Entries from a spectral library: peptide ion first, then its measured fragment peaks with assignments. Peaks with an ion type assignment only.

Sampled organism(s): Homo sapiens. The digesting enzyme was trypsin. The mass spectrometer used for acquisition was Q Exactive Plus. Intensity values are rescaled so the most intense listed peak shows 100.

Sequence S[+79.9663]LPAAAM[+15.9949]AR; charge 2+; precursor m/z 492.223
352.180 / 100 [y7++], 606.302 / 60 [y6], 535.262 / 50 [y5], 280.165 / 42 [b3-H3PO4], 639.357 / 41 [y7-CH4SO],
542.301 / 36 [y6-CH4SO], 703.354 / 27 [y7], 471.266 / 21 [y5-CH4SO], 320.180 / 20 [y7-CH4SO++], 464.226 / 13 [y4],
175.118 / 12 [y1], 240.133 / 5 [int. PAA], 400.226 / 5 [y4-CH4SO], 183.111 / 5 [b2-H3PO4], 253.093 / 3 [a2]
Confidence: high, 99%

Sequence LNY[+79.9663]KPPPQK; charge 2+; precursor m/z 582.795
566.329 / 100 [y5], 372.225 / 43 [y3], 469.279 / 26 [y4], 526.255 / 25 [y8++], 129.102 / 25 [y1-H2O],
471.165 / 23 [b3], 147.113 / 18 [y1], 226.118 / 10 [int. PQ], 372.134 / 9 [int. Y[+79.9663]K], 228.135 / 9 [b2],
130.085 / 7 [y1-NH3], 358.081 / 7 [int. NY[+79.9663]], 330.088 / 6 [int. NY[+79.9663]-CO], 258.144 / 6 [y2-NH3], 211.106 / 5 [b2-NH3]
Confidence: high, 99%